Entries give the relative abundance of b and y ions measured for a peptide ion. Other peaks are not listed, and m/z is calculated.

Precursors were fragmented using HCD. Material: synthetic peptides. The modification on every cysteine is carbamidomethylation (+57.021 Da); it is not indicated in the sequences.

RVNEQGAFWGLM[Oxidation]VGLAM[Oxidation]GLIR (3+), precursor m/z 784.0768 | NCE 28
-----
1504.737:45 <b13>
1405.668:90 <b12>
1262.696:112 <y12>
1258.633:314 <b11>
1205.674:34 <y11>
1145.549:438 <b10>
1092.590:236 <y10>
1088.527:270 <b9>
945.555:415 <y9>
902.448:561 <b8>
846.487:999 <y8>
789.465:168 <y7>
781.383:45 <b14++>
755.379:258 <b7>
752.872:45 <b13++>
703.338:157 <b12++>
684.342:90 <b6>
676.381:337 <y6>
629.820:168 <b11++>
627.321:67 <b5>
605.344:135 <y5>
603.341:34 <y11++>
573.278:314 <b10++>
546.799:90 <y10++>
544.767:123 <b9++>
499.262:45 <b4>
473.281:67 <y9++>
458.309:123 <y4>
451.728:45 <b8++>
342.675:34 <b6++>
288.203:79 <y2>
175.119:191 <y1>
-----

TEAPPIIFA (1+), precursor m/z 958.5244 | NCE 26
-----
869.477:100 <b8>
728.434:70 <y7>
722.408:420 <b7>
657.397:999 <y6>
609.324:180 <b6>
560.344:40 <y5>
496.240:30 <b5>
399.187:40 <b4>
302.135:30 <b3>
-----

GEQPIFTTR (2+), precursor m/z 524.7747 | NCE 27
-----
862.478:60 <y7>
734.420:999 <y6>
637.367:60 <y5>
431.743:20 <y7++>
412.183:10 <b4>
377.214:80 <y3>
367.713:130 <y6++>
319.187:20 <y5++>
315.130:150 <b3>
276.167:30 <y2>
187.071:200 <b2>
175.119:10 <y1>
-----

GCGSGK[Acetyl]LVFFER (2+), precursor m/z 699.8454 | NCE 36
-----
1181.631:899 <y10>
1124.610:390 <y9>
1037.578:639 <y8>
980.556:240 <y7>
810.451:999 <y6>
697.367:869 <y5>
598.298:919 <y4>
589.240:40 <b6>
451.230:340 <y3>
419.134:20 <b5>
362.113:60 <b4>
304.162:140 <y2>
275.081:80 <b3>
218.059:290 <b2>
175.119:400 <y1>
-----

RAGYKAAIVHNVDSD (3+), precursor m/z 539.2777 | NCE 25
-----
969.464:100 <y9>
898.427:50 <y8>
785.342:100 <y7>
741.894:300 <b14++>
698.378:999 <b13++>
686.274:50 <y6>
640.865:549 <b12++>
591.331:300 <b11++>
576.325:150 <b5>
534.309:300 <b10++>
465.780:50 <b9++>
448.230:100 <b4>
416.245:100 <b8++>
359.703:150 <b7++>
336.104:150 <y3>
324.185:200 <b6++>
221.077:500 <y2>
134.045:250 <y1>
-----